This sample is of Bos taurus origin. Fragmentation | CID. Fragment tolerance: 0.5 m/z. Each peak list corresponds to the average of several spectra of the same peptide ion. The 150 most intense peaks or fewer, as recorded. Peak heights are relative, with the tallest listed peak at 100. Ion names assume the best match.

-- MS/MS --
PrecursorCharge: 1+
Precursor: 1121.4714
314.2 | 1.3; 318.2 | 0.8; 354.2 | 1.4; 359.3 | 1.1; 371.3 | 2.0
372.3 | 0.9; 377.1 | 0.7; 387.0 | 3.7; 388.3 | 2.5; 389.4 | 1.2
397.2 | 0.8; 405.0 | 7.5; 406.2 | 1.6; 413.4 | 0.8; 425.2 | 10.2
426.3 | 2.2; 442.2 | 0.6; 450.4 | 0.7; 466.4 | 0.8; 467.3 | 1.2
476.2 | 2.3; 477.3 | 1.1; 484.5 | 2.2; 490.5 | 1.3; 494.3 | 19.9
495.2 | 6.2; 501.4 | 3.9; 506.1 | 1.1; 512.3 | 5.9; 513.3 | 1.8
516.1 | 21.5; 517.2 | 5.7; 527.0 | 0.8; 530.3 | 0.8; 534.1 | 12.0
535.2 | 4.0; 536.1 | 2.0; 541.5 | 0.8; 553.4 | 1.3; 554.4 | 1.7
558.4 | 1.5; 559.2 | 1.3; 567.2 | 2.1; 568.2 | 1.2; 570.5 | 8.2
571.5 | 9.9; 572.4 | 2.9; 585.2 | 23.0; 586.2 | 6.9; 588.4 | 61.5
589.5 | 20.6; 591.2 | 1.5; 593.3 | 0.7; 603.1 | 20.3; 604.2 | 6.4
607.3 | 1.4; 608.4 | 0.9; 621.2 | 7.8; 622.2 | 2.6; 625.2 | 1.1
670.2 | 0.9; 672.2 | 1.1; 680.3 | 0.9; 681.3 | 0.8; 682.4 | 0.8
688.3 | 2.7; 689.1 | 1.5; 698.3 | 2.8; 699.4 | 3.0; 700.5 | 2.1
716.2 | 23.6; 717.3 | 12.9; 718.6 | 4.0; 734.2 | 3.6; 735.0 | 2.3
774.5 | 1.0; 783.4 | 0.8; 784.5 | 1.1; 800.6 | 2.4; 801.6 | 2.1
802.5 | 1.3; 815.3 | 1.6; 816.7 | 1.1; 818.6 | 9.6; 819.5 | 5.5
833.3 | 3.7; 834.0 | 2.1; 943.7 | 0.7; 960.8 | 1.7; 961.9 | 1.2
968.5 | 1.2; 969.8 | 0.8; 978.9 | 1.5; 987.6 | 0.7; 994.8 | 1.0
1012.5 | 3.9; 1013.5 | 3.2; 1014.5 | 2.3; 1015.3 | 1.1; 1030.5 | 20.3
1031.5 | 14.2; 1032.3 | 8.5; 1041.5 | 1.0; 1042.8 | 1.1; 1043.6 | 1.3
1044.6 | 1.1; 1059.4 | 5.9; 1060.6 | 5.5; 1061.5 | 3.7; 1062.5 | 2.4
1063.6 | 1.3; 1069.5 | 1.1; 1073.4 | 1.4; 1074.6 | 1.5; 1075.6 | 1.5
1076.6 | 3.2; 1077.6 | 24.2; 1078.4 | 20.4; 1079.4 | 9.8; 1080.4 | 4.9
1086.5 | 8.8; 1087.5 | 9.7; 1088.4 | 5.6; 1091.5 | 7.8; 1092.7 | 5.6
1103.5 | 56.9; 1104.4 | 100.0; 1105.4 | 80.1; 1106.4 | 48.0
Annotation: y5 (588.4), y7 +TE (818.6), b4 (534.1), b4-H2O (516.1), b5-H2O (603.1), b6-H2O (716.2), parent-H2O (1103.5), parent-NH3 (1104.4), b4-H2O 13C (517.2), b4 13C (535.2), y5 13C (589.5), b5-H2O 13C (604.2), y7 13C (819.5)
Leading candidate: C[+39.9949]C[+57.0215]TESLVNR (prob. 99%)
Mods: cyclised carbamidomethylation on C1 and carbamidomethylation on C2 | Calculated mass: 1120.4641 Da | Share of listed intensity explained: 39% | Cleavages seen: 2 of 8 | Species: Bos taurus